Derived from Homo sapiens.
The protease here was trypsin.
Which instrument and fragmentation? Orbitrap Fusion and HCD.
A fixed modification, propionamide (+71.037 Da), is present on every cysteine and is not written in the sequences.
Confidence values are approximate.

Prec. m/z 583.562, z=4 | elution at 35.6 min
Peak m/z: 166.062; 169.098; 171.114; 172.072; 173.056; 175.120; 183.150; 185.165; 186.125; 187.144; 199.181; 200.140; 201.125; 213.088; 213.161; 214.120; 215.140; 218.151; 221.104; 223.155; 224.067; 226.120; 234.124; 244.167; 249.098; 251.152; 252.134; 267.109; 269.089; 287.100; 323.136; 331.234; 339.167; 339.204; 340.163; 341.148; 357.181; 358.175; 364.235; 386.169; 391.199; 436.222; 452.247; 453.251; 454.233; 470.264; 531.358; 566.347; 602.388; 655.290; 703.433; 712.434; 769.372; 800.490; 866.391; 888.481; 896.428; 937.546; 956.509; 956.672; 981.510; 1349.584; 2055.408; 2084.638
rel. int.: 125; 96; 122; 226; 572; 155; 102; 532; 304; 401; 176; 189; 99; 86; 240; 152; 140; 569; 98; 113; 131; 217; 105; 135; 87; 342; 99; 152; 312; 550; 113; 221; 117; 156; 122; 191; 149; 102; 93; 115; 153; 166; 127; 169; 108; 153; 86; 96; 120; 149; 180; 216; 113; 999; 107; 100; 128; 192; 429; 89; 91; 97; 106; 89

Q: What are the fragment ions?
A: 173.056: b2, 200.140: y2-H2O, 201.125: y2-NH3, 218.151: y2, 269.089: b3-H2O, 287.100: b3, 331.234: y3, 357.181: int(PTAS), 358.175: a4, 364.235: int(LLH), 386.169: b4, 470.264: int(PTASL), 602.388: y6, 703.433: y7, 800.490: y8, 937.546: y9

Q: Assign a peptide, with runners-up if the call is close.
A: DGNVLLHEM(ox)QIQHPTASLIAK
ID confidence: secure